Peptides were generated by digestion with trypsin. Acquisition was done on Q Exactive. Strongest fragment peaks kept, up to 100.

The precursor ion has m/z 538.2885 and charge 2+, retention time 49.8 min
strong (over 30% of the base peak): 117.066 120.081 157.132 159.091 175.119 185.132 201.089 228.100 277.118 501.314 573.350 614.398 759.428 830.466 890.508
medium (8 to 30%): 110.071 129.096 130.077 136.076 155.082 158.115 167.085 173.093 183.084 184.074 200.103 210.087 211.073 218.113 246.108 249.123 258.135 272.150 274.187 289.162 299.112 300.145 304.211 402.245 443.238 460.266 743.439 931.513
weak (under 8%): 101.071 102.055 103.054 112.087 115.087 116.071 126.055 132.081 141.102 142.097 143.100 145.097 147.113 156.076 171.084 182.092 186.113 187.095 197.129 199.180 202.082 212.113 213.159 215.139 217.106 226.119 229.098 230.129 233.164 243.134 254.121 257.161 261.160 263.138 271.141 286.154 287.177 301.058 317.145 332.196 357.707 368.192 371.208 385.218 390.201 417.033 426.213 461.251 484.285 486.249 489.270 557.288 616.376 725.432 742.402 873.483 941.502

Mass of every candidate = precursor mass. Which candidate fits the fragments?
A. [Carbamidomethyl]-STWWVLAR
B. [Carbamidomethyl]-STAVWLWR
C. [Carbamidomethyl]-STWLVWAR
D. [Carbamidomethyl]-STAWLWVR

Answer: D ([Carbamidomethyl]-STAWLWVR).

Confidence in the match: probable, 90%
Fragment assignments:
ion	m/z
y6	830.47
y1	175.12
y5	759.43
b2-H2O	228.10
y4	573.35
W immonium	159.09
a1	117.07
y3	460.27
y2	274.19
y7	931.51
y3-NH3	443.24
a2	218.11
b2	246.11
y2-NH3	257.16
b3	317.15
y4++	287.18
R-NH3 immonium	112.09
int AWL	371.21
int AWLW	557.29
int WLW	486.25
y5-NH3	742.40